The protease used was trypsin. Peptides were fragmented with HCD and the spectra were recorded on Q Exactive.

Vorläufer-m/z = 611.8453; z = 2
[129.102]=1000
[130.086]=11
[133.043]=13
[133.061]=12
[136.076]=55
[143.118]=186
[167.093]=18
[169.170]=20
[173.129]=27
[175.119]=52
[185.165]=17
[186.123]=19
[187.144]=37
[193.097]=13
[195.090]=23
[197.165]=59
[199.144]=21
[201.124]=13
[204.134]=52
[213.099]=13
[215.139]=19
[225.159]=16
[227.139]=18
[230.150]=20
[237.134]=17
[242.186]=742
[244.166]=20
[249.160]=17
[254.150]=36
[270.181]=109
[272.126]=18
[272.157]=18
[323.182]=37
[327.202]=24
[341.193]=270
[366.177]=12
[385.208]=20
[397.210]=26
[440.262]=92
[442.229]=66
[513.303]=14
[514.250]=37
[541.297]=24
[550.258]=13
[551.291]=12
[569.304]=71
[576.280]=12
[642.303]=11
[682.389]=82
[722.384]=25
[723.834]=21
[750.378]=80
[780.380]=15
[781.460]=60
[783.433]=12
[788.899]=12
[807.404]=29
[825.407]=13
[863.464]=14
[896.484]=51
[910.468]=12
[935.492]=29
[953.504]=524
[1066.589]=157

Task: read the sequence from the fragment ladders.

The uncharged mass of the precursor at m/z 611.8453 (2+) is 1221.676 Da.

y series read C-terminus first; origin at water plus a proton (19.018):
y2 204.134: +185.116 = a gap (could be G + K, in either order)
y3 341.193: +137.059 = H
y4 440.262: +99.069 = V
y5 569.304: +129.042 = E
y6 682.389: +113.085 = L/I
y7 781.460: +99.071 = V
y8 896.484: +115.024 = D
y9 953.504: +57.020 = G
y10 1066.589: +113.085 = L/I
Step from the last y ion to MH+: 156.09 = V with the terminal +57.02

b ions: N-terminus first, starting mass one proton (1.007):
b2 270.181: +269.174 = a gap (could be L/I + R, in either order)
b3 327.202: +57.021 = G
b4 442.229: +115.027 = D
b5 541.297: +99.068 = V

Partial sequence: (cam)-VLGDVLEVH[185.116 Da]. Leu and Ile weigh the same, so both are written L.

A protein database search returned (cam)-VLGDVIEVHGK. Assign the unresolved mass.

185.116: GK, 185.116 by calculation
Total: 1221.672 Da calculated, 1221.676 Da from the precursor.

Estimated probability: 0.85
Ions assigned: 204.134 -> y2+, 341.193 -> y3+, 440.262 -> y4+, 569.304 -> y5+, 682.389 -> y6+, 781.460 -> y7+, 896.484 -> y8+, 953.504 -> y9+, 1066.589 -> y10+, 270.181 -> b2+, 327.202 -> b3+, 442.229 -> b4+, 541.297 -> b5+, 130.086 -> y1-NH3+, 186.123 -> y2-H2O+, 323.182 -> y3-H2O+, 551.291 -> y5-H2O+, 935.492 -> y9-H2O+, 129.102 -> a1+, 242.186 -> a2+, 513.303 -> a5+, 167.093 -> int HG-CO, 195.090 -> int HG, 237.134 -> int VH, 272.126 -> int GDV, 366.177 -> int EVH, 385.208 -> int LGDV